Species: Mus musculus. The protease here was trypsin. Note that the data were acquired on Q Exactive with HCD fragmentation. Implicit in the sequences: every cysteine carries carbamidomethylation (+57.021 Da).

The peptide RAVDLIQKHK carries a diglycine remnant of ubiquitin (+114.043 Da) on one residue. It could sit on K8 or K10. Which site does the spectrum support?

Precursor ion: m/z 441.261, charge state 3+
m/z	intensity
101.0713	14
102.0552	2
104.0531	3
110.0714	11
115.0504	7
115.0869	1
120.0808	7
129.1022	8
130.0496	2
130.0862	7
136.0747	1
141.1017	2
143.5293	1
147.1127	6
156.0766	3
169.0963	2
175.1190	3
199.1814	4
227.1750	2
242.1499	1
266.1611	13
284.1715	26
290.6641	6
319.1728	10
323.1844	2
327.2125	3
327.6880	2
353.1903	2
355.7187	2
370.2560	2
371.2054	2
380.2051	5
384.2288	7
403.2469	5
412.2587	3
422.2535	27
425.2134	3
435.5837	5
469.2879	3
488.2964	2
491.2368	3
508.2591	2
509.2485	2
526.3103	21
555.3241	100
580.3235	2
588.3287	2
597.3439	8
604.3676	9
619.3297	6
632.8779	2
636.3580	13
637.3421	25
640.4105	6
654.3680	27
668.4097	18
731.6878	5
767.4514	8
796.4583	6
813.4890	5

Checked against y1 at 147.1127, y2 at 284.1715 and b9++ at 588.3287: K8 fits, no fit for K10. The modification is on K8: RAVDLIQK[GG]HK.

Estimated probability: 0.99
Interpreted peaks: immonium Q at 101.0713, immonium H at 110.0714, y1-H2O at 129.1022, y1-NH3 at 130.0862, y1 at 147.1127, int LI-CO at 199.1814, int LI at 227.1750, int IQ at 242.1499, y2-H2O at 266.1611, y2 at 284.1715, y4-NH3++ at 319.1728, b3 at 327.2125, y4++ at 327.6880, int QK[GG] at 371.2054, int K[GG]H at 380.2051, y5++ at 384.2288, b4-NH3 at 425.2134, parent-NH3+++ at 435.5837, int QK[GG]H at 508.2591, y3 at 526.3103, b5 at 555.3241, b9++ at 588.3287, y4-H2O at 636.3580, y4-NH3 at 637.3421, a6 at 640.4105, y4 at 654.3680, b6 at 668.4097, y5 at 767.4514, b7 at 796.4583